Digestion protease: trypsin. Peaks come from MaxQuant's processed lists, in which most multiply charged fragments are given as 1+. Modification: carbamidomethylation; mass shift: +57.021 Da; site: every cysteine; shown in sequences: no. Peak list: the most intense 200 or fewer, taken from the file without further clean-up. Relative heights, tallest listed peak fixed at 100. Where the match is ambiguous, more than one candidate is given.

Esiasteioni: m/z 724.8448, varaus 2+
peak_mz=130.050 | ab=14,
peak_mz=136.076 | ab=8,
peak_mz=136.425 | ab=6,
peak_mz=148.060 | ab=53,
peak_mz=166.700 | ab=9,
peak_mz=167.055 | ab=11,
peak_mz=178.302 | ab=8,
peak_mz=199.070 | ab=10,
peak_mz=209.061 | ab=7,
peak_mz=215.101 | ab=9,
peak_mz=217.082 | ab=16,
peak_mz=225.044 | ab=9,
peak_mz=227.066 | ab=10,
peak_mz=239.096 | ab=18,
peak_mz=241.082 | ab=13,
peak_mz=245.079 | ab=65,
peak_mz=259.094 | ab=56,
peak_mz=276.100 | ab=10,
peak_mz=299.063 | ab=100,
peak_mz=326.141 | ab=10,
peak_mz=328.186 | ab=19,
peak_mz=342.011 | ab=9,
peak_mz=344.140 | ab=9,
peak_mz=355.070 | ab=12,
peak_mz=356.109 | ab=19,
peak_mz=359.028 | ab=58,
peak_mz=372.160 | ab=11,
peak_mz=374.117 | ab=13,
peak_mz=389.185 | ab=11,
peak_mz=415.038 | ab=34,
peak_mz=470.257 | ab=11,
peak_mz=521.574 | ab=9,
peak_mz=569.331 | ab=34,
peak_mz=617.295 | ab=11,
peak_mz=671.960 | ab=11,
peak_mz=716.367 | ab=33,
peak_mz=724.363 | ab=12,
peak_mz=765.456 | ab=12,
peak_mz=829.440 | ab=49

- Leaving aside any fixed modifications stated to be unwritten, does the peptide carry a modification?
  Yes; oxidation on M6.

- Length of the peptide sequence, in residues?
  12 residues in total.

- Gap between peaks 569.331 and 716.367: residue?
  The gap comes to 147.036. The residue that fits is methionine (M) with oxidation, residue mass 147.035.

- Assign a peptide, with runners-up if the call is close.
  VDLLQM(+15.99)LVEDEE (prob. 99%)

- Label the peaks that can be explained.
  [(130.050, "y1-H2O"), (148.060, "y1"), (215.101, "b2"), (259.094, "y2-H2O"), (328.186, "b3"), (374.117, "y3-H2O"), (389.185, "int. LQM(+15.99)"), (470.257, "int. DLLQ"), (569.331, "b5"), (716.367, "b6"), (829.440, "b7")]

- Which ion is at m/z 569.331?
  The ion b5 accounts for m/z 569.331: the first 5 residues (VDLLQ), charge 1+.